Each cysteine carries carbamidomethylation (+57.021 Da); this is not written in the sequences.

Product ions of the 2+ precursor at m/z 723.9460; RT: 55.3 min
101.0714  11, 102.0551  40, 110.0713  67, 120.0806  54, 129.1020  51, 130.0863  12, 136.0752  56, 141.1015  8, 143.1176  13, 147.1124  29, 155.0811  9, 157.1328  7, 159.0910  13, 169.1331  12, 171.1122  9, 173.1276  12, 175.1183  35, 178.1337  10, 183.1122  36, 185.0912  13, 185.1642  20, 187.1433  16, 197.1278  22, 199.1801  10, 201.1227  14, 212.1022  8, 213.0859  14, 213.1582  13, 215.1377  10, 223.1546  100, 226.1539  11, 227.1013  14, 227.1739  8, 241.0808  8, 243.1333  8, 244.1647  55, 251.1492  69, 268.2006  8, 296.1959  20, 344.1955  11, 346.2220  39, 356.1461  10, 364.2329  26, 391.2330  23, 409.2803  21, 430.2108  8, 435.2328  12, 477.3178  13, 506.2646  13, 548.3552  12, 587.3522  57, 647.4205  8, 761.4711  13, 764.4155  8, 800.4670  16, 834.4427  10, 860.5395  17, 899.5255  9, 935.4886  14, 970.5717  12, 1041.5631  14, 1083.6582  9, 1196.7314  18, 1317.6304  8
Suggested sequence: HILIAVGGVPVFPK
How sure: very high
PTMs: none | Formula: C71H115N17O15 | Calculated monoisotopic mass: 1445.8759 Da | Intensity explained: 62% | Backbone bonds with an ion: 10 of 13 | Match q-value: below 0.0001 | Protein match: Glutathione reductase (Gsr_2, B7FZC3)
Fragment matches:
Imm-H	110.07
Imm-F	120.08
y1-H2O	129.10
y1-NH3	130.09
internal-AV-CO	143.12
y1	147.11
internal-VP-CO	169.13
internal-AV	171.11
internal-VP	197.13
internal-IL-CO	199.18
a2	223.15
y2-H2O	226.15
internal-IL	227.17
y2	244.16
b2	251.15
internal-VPV	296.20
internal-PVF	344.20
b3-H2O	346.22
b3	364.23
y3	391.23
b4	477.32
b5	548.36
y5	587.35
b6	647.42
b8	761.47
y8	800.47
b9	860.54
y9	899.53
y10	970.57
y11	1083.66
y12	1196.73

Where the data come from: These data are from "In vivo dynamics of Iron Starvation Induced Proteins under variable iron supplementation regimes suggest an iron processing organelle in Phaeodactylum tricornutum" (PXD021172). The biological material was derived from Phaeodactylum tricornutum. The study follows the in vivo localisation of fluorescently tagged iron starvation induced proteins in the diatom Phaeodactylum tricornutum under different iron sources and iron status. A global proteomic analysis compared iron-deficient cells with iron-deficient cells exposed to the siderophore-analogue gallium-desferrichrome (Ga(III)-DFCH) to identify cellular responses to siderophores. Recorded for this sample: material: cells. Cleaved with trypsin. The measurements were made on Q Exactive Plus.